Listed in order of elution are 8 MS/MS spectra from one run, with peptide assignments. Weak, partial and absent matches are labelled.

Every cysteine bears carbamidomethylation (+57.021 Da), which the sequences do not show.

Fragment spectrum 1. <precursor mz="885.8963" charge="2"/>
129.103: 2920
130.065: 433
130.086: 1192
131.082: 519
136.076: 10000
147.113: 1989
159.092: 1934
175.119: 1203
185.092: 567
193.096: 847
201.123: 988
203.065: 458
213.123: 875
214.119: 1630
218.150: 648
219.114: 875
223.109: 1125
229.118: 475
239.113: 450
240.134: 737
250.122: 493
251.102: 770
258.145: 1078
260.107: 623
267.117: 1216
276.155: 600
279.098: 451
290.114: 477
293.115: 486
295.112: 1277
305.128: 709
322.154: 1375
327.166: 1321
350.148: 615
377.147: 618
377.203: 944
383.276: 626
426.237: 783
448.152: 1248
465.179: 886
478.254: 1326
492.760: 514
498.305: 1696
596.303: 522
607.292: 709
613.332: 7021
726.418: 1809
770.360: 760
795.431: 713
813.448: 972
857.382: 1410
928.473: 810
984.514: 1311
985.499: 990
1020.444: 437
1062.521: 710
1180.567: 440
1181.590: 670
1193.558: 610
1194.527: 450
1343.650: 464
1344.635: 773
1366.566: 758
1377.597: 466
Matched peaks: y1-H2O 129.103; y1-NH3 130.086; Imm-Y 136.076; y1 147.113; Imm-W 159.092; y2-NH3 201.123; y2 218.150; a2 322.154; b2 350.148; b3 465.179; y9 1062.521; y10 1193.558
Best hit: WYDLMMQNKDDLAK (confidence 0.90)
Modified residues: none | Molecular formula: C78H119N19O24S2 | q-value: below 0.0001 | Protein's organism: Felis catus

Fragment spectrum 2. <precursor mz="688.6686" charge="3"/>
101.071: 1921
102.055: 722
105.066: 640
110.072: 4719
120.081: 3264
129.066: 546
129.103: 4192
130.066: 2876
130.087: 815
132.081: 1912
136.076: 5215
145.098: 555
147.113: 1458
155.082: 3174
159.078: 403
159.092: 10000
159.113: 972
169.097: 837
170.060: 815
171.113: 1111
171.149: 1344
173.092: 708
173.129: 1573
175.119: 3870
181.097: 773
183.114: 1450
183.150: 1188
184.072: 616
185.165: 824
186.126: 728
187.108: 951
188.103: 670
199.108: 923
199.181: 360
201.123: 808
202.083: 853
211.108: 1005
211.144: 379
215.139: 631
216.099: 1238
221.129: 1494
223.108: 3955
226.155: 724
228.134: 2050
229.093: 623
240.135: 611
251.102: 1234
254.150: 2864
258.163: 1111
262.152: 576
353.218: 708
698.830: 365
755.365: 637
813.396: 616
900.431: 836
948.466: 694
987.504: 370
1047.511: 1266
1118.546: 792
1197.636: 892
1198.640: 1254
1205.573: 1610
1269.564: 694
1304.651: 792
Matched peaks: Imm-H 110.072; Imm-F 120.081; y1 175.119; b2-NH3 211.108; b2 228.134; y8-CH4SO 900.431; y9-CH4SO 1047.511; y10-CH4SO 1118.546; y11-CH4SO 1205.573; y11 1269.564
Best hit: LNNTPGVVSAFSTM[Oxidation]MSVHR (confidence 0.30); or LNNTPGVVSAFSTMM[Oxidation]SVHR (confidence 0.30)
Too few site-determining ions to place the modification firmly.

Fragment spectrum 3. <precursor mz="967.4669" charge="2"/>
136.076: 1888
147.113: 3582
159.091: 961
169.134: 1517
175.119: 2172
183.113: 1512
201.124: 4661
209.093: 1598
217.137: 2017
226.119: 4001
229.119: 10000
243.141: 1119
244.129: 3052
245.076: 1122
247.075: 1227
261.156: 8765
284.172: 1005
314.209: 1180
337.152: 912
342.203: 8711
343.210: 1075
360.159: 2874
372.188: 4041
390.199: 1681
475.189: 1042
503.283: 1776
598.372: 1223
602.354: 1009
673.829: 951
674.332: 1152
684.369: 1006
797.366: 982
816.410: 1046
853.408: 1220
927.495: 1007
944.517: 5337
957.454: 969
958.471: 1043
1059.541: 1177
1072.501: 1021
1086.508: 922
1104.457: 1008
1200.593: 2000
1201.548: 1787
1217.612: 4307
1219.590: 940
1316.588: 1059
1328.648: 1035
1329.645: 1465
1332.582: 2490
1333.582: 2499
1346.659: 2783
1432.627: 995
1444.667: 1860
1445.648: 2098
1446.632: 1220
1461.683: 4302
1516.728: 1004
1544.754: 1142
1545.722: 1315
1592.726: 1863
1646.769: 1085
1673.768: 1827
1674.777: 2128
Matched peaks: y1 147.113; a2 201.124; b2 229.119; y2-NH3 244.129; internal DE 245.076; internal MD 247.075; y2 261.156; a3 314.209; b3 342.203; internal DLM 360.159; y3-H2O 372.188; y3 390.199; internal DLMD 475.189; y4 503.283; y5 602.354; y12²⁺ 673.829; y12²⁺ iso1 674.332; y15²⁺ 853.408; y8-NH3 927.495; y8 944.517; y9 1059.541; y11-NH3 1200.593; y11 1217.612; y12-H2O 1328.648; y12-H2O iso1 1329.645; b12 1332.582; b12 iso1 1333.582; y12 1346.659; y13-NH3 1444.667; y13 1461.683; y14 1592.726; b15 1673.768; b15 iso1 1674.777
Best hit: LDLMDEGTDARDVLENK (confidence 0.99)
Modified residues: none | Molecular formula: C79H132N22O32S | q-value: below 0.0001

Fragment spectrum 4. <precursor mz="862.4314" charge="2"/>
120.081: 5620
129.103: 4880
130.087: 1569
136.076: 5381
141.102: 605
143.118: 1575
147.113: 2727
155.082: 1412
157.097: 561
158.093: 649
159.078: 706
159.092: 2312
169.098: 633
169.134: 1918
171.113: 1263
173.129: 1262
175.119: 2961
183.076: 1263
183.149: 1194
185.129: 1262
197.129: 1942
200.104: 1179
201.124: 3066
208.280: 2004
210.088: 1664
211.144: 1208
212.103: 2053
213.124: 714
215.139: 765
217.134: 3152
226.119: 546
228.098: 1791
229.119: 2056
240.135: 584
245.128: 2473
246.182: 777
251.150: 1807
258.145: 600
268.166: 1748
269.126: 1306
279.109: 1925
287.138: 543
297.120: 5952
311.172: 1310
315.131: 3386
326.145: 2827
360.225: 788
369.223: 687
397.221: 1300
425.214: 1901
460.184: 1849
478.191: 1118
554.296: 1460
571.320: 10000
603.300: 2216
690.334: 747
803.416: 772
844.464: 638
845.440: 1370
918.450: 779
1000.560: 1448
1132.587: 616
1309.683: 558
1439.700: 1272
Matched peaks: Imm-F 120.081; y1-H2O 129.103; y1-NH3 130.087; y1 147.113; a2 173.129; b2 201.124; y2-H2O 258.145; y5 603.300; y6 690.334; y7 803.416; y8 918.450; y10 1132.587
Best hit: LSPFFTLDLSPTEEK (confidence 0.99)
Modified residues: none | Molecular formula: C80H122N16O26 | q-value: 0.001 | Protein's organism: Felis catus

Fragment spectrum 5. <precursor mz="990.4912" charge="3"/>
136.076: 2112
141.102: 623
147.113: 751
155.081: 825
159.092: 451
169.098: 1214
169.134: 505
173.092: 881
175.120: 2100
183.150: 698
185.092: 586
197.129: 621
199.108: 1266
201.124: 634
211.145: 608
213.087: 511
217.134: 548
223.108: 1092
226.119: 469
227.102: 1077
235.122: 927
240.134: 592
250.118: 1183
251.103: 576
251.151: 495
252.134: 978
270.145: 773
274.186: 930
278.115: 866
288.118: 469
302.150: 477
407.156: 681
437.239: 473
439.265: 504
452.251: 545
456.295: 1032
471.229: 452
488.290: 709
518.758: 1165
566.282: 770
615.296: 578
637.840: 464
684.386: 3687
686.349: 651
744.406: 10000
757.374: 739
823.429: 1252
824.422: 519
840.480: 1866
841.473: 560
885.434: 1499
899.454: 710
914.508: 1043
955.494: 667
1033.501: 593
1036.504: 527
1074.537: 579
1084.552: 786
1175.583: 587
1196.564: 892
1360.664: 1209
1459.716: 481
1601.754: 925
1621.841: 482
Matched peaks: y1 175.120; internal PAT-H2O 252.134; internal PAT 270.145; y4-NH3 439.265; y4 456.295; b12-H2O²⁺ 637.840; y6 684.386; b7 823.429; y8 840.480; y9 955.494; y10 1084.552; y11-NH3 1196.564; y12 1360.664; y13 1459.716
Best hit: HKSEVEIPATVTAFVFEEDGVPMPALR (confidence 0.90)
Modified residues: none | Molecular formula: C134H209N33O41S | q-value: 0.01 | Protein's organism: Felis catus
Probably co-isolated: GWEFMWNERLGYILTCPSNLGTGLR, charge 3, m/z 990.82; its peaks: y9 914.508; y10 1074.537; y11 1175.583; y15 1621.841

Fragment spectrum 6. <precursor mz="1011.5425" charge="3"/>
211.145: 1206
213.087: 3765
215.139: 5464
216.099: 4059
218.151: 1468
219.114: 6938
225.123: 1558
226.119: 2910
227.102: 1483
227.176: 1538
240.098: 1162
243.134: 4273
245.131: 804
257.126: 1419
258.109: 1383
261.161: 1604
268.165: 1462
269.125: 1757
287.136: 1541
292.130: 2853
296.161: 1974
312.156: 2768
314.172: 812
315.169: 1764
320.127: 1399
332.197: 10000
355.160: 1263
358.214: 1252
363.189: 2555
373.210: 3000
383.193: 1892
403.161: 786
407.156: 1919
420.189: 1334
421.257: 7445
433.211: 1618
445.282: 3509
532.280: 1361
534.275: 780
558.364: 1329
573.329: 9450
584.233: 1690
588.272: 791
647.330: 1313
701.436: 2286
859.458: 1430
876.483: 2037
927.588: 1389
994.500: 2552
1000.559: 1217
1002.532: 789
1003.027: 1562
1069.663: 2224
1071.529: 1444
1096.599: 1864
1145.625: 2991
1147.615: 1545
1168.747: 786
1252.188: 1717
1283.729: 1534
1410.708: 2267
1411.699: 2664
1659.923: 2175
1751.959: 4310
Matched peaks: b2 219.114; internal ASQ-H2O 269.125; internal ASQ 287.136; b3 332.197; internal PQE 355.160; internal LLM 358.214; y3 363.189; internal QYQ 420.189; b4 445.282; y5 573.329; internal PQEND 584.233; y16²⁺ 876.483; y8 927.588; y10 1069.663; y16 1751.959
Best hit: AFLLMASQYQQPQENDVAALLKPISEK (confidence 0.90)
Modified residues: none | Molecular formula: C136H218N34O42S | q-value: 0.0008 | Protein's organism: Felis catus

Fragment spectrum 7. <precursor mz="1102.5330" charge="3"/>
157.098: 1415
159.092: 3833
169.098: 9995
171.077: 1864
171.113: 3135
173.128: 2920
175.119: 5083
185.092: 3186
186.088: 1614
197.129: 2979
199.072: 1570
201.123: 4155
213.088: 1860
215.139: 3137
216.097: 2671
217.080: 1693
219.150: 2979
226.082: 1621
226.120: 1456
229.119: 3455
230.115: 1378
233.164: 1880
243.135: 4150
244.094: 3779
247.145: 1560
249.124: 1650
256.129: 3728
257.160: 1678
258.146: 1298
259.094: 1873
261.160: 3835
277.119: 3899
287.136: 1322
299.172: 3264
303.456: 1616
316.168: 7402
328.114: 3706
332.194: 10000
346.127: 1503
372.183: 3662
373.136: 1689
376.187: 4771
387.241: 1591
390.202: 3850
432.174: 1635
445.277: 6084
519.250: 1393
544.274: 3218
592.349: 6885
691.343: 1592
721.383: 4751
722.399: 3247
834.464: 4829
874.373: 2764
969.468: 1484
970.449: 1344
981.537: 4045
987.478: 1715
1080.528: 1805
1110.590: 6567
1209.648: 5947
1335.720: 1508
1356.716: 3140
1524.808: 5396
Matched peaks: b2 171.113; internal SPA 256.129; y2-H2O 257.160; y2-NH3 258.146; internal GQT 287.136; b3 299.172; internal PAF 316.168; internal SEE-H2O 328.114; y3 332.194; internal SEE 346.127; internal NEE 373.136; internal FVE 376.187; internal ELF 390.202; internal STNE 432.174; y4 445.277; internal PAFVE 544.274; y5 592.349; internal PAFVEF 691.343; y6 721.383; y7 834.464; b8 874.373; b9-H2O 969.468; b9-NH3 970.449; y8 981.537; b9 987.478; y9 1110.590; y10 1209.648; y11 1356.716; y13 1524.808
Best hit: LGQTSEEELFSTNEESPAFVEFLEFLGQK (confidence 0.99)
Modified residues: none | Molecular formula: C149H221N33O52 | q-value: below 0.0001 | Protein's organism: Felis catus

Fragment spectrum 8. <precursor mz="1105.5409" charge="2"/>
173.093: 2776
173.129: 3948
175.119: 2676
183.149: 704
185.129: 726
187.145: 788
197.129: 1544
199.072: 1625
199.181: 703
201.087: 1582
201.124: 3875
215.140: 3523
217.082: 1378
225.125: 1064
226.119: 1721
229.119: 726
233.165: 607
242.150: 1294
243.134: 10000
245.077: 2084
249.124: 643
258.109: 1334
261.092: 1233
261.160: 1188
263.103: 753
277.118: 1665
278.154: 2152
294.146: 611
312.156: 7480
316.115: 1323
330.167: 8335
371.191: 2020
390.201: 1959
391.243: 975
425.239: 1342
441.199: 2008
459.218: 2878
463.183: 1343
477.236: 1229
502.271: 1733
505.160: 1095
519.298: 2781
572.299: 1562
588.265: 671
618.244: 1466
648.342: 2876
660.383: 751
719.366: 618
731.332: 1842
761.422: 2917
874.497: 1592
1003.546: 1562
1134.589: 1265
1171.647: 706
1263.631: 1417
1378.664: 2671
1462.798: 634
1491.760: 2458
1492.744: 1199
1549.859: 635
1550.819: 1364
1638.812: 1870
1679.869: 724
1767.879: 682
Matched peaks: internal SL-CO 173.129; internal ES-H2O 199.072; internal SL 201.124; a2 215.140; internal ES 217.082; b2-H2O 225.125; internal LD 229.119; internal FL-CO 233.165; internal QL 242.150; b2 243.134; internal DE 245.077; internal EF-CO 249.124; internal EQ 258.109; internal EM 261.092; internal FL 261.160; internal EF 277.118; y2 278.154; b3-H2O 312.156; b3 330.167; internal LEQ 371.191; internal LEF 390.201; y3 391.243; b4-H2O 425.239; internal SLEF 477.236; y4-NH3 502.271; internal DEME 505.160; y4 519.298; b5 572.299; y5 648.342; b6 719.366; y6 761.422; y7 874.497; y8 1003.546; y9 1134.589; y10 1263.631; y11 1378.664; y12 1491.760; y13 1638.812; y14 1767.879
Best hit: IESLEFLDEMELLEQLMK (confidence 0.99)
Modified residues: none | Molecular formula: C98H160N20O33S2 | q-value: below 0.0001 | Protein's organism: Felis catus

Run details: The sample analysed here came from Felis catus. Conditions of this sample: material: brain tissue; health: healthy. Enzymatic digestion was performed using trypsin. These are HCD spectra acquired on Q Exactive HF.